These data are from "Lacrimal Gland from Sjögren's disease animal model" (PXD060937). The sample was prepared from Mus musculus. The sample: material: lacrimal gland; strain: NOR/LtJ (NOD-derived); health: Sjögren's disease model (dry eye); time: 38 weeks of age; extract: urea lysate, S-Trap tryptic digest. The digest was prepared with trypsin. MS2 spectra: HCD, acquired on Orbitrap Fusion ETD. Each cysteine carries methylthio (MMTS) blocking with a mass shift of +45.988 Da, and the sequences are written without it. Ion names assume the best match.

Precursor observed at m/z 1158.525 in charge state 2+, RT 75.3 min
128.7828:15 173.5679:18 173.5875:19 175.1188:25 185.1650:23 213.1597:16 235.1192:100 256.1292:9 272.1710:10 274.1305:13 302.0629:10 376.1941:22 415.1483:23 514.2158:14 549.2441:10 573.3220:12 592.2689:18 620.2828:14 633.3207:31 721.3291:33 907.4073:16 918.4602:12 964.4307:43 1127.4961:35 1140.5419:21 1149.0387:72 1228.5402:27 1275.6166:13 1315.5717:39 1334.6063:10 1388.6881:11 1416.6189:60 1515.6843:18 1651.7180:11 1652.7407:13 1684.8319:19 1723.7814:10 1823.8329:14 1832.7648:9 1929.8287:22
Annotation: 175.1188 y1; 235.1192 b2; 256.1292 int. PSA; 376.1941 y3; 592.2689 y5; 918.4602 y8; 1275.6166 y11; 1652.7407 y14
Top hit: HPSAVTACN(+0.98)LDLENLVTDSNR (0.70) or HPSAVTACNLDLENLVTDSNR isolated at M+1 (0.10)